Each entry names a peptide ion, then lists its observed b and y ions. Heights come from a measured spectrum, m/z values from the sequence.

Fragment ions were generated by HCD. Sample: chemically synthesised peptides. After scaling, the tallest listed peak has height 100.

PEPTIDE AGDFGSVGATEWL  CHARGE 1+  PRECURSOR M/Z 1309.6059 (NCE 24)
244.093 1 b3
318.181 12 y2
391.161 1 b4
447.224 2 y3
448.183 6 b5
535.215 9 b6
548.271 4 y4
619.309 2 y5
634.283 51 b7
676.330 44 y6
691.305 21 b8
762.342 64 b9
775.398 35 y7
862.430 14 y8
863.389 46 b10
919.452 18 y9
992.432 100 b11
1066.520 10 y10
1178.511 94 b12
1181.547 3 y11
1238.569 1 y12

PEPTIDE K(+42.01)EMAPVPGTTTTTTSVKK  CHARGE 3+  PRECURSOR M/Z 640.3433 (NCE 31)
147.113 6 y1
275.208 6 y2
300.155 23 b2
374.276 1 y3
431.196 26 b3
461.308 3 y4
483.777 4 y9^2+
502.233 40 b4
534.301 5 y10^2+
562.356 4 y5
562.812 3 y11^2+
599.286 13 b5
611.338 100 y12^2+
660.872 2 y13^2+
663.404 8 y6
698.354 33 b6
709.398 10 y14^2+
744.917 5 y15^2+
764.451 14 y7
810.437 3 y16^2+
852.428 2 b8
865.499 18 y8
953.476 1 b9
966.547 13 y9
1067.594 6 y10
1124.616 14 y11
1221.668 37 y12

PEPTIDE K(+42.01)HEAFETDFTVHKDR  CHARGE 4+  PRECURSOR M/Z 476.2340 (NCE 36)
175.119 51 y1
254.629 3 b4^2+
278.154 50 y4^2+
290.146 20 y2
308.172 86 b2
327.688 13 y5^2+
378.212 24 y6^2+
418.241 55 y3
437.214 78 b3
451.746 49 y7^2+
508.251 94 b4
509.259 53 y8^2+
555.300 100 y4
559.783 31 y9^2+
654.368 51 y5
655.320 35 b5
755.416 51 y6
784.362 5 b6
902.484 16 y7

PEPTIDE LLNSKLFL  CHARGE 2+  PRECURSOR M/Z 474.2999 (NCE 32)
132.102 53 y1
227.175 78 b2
279.170 32 y2
341.218 8 b3
392.254 5 y3
417.758 2 y7^2+
428.250 7 b4
520.349 31 y4
556.345 47 b5
607.381 36 y5
669.429 24 b6
721.424 100 y6
816.498 12 b7
834.508 29 y7

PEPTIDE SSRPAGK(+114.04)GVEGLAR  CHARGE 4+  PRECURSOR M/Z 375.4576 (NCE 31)
166.090 2 b3^2+
175.071 6 b2
175.119 32 y1
180.124 3 y3^2+
208.634 1 y4^2+
246.156 66 y2
250.135 2 b5^2+
266.812 1 b7^3+
278.646 3 b6^2+
331.172 24 b3
359.240 17 y3
399.714 6 b7^2+
416.262 100 y4
428.225 6 b4
471.264 5 y13^3+
472.270 3 y8^2+
477.759 2 b9^2+
499.262 8 b5
542.281 1 b10^2+
545.304 60 y5
556.284 11 b6
644.373 5 y6
701.394 21 y7
798.422 6 b7
855.443 4 b8

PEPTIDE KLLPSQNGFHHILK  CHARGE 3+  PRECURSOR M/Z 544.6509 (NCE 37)
147.113 100 y1
242.186 42 b2
260.197 77 y2
324.203 6 y5^2+
355.270 58 b3
373.281 29 y3
426.248 6 y7^2+
452.323 3 b4
483.269 6 y8^2+
510.340 52 y4
539.355 6 b5
547.299 6 y9^2+
561.806 6 b10^2+
590.815 26 y10^2+
630.336 26 b11^2+
639.341 77 y11^2+
647.399 35 y5
667.414 6 b6
686.878 6 b12^2+
695.883 13 y12^2+
794.467 6 y6
838.478 3 b8
851.489 19 y7
965.532 26 y8
985.547 6 b9
1093.590 6 y9
1122.605 19 b10
1180.622 23 y10
1277.675 13 y11

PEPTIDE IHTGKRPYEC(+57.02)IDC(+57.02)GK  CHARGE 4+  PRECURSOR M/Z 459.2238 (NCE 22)
147.113 1 y1
204.134 4 y2
240.100 4 y4^2+
251.150 9 b2
296.642 5 y5^2+
352.198 5 b3
361.530 7 b9^3+
364.165 18 y3
376.657 5 y6^2+
414.873 46 b10^3+
433.194 5 y10^3+
452.568 8 b11^3+
477.269 2 b8^2+
479.192 100 y4
490.910 12 b12^3+
528.582 11 y13^3+
541.791 14 b9^2+
574.268 17 y14^3+
592.276 25 y5
621.806 74 b10^2+
649.287 4 y10^2+
678.348 4 b11^2+
735.862 2 b12^2+
752.307 5 y6

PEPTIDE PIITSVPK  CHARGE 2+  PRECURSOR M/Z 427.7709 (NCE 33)
147.113 10 y1
211.144 37 b2
244.166 100 y2
324.228 7 b3
343.234 4 y3
425.276 3 b4
430.266 4 y4
512.308 3 b5
531.314 12 y5
644.398 28 y6
757.482 7 y7

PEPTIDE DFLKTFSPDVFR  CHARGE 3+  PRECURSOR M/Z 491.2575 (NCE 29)
175.119 12 y1
263.103 28 b2
317.171 100 y5^2+
322.187 17 y2
360.687 10 y6^2+
376.187 6 b3
421.256 38 y3
504.282 3 b4
536.283 43 y4
548.793 11 y9^2+
605.329 17 b5
633.336 77 y5
720.367 13 y6
752.398 4 b6
839.430 10 b7
867.436 6 y7
968.484 28 y8

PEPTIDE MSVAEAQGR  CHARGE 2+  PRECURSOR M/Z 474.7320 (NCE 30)
175.119 3 y1
219.080 25 b2
232.140 5 y2
316.162 2 y6^2+
318.148 9 b3
360.199 7 y3
365.696 3 y7^2+
389.185 2 b4
431.236 29 y4
560.279 44 y5
631.316 100 y6
730.384 45 y7
817.416 49 y8